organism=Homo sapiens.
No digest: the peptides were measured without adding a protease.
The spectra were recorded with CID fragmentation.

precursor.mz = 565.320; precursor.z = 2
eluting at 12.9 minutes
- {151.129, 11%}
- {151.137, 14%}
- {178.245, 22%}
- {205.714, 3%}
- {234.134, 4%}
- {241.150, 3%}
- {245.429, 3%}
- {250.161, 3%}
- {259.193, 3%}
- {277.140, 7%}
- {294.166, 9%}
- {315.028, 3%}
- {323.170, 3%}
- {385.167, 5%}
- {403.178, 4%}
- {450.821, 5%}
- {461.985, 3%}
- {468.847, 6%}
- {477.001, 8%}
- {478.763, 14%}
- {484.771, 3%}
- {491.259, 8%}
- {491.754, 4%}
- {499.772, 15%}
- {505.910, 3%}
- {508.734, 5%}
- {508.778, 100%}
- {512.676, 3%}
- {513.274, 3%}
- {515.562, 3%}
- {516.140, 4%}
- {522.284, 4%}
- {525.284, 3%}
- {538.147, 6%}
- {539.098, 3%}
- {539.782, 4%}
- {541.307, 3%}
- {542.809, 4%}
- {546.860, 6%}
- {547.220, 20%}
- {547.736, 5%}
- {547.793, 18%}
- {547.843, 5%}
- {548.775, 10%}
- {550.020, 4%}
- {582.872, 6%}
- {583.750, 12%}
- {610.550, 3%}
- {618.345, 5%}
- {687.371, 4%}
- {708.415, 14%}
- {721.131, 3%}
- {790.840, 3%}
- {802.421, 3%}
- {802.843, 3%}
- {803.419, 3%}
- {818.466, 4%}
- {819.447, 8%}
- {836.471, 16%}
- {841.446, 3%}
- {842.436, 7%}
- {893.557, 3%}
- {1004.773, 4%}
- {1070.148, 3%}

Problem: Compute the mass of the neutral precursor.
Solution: The calculation (m/z − 1.00728) × 2 returns 1128.625 Da.

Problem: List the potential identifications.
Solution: HRQPVSHRL, 0.99

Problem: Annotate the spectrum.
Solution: b2-NH3 = 277.140, b2 = 294.166, b8-NH3^2+ = 491.259, b8^2+ = 499.772, b5 = 618.345, b6-H2O = 687.371, y6 = 708.415, y7-H2O = 818.466, y7-NH3 = 819.447, y7 = 836.471, b7 = 842.436

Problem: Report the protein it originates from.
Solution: Protein mono-ADP-ribosyltransferase PARP9 (PARP9, Q8IXQ6), residues 695 to 703.

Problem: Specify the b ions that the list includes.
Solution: b2, b5, b7 and b8.

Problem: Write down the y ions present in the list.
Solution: y6 and y7.